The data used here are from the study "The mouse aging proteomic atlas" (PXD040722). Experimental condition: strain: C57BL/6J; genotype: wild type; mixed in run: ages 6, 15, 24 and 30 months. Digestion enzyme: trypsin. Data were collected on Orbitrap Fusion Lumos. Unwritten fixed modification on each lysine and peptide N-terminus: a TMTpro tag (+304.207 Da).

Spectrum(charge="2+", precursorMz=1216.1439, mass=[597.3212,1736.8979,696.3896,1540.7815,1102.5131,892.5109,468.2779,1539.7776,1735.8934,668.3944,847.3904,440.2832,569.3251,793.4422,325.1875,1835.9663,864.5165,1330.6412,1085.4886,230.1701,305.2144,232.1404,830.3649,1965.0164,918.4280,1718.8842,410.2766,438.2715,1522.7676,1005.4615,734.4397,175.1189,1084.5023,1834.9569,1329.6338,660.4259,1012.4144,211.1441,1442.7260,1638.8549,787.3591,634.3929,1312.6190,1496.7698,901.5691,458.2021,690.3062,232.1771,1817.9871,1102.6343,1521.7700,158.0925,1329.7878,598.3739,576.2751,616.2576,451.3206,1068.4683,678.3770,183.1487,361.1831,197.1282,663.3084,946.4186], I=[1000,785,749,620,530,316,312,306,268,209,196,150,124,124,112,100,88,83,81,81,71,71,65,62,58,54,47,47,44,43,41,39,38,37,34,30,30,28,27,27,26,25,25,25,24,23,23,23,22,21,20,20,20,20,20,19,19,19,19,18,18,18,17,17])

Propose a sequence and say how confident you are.
YEVPVPLNIPSAPSSTNEGR (confidence 99%)

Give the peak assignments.
158.0925 = y1-17; 175.1189 = y1; 183.1487 = internal PL-28; 197.1282 = internal VP; 211.1441 = internal PL; 232.1404 = y2; 305.2144 = intact tag; 325.1875 = internal PLN; 361.1831 = y3; 438.2715 = internal PLNI; 440.2832 = a1; 458.2021 = y4-17; 468.2779 = b1; 569.3251 = a2; 576.2751 = y5; 597.3212 = b2; 616.2576 = internal PSSTNE; 634.3929 = internal PVPLNI; 663.3084 = y6; 668.3944 = a3; 678.3770 = b3-18; 696.3896 = b3; 793.4422 = b4; 830.3649 = y8-17; 847.3904 = y8; 864.5165 = a5; 892.5109 = b5; 918.4280 = y9; 1005.4615 = y10; 1084.5023 = y11-18; 1085.4886 = y11-17; 1102.5131 = y11; 1312.6190 = y13-17; 1329.6338 = y13; 1442.7260 = y14; 1521.7700 = y15-18; 1539.7776 = y15; 1638.8549 = y16; 1718.8842 = y17-17; 1735.8934 = y17; 1834.9569 = y18

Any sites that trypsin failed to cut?
There are none.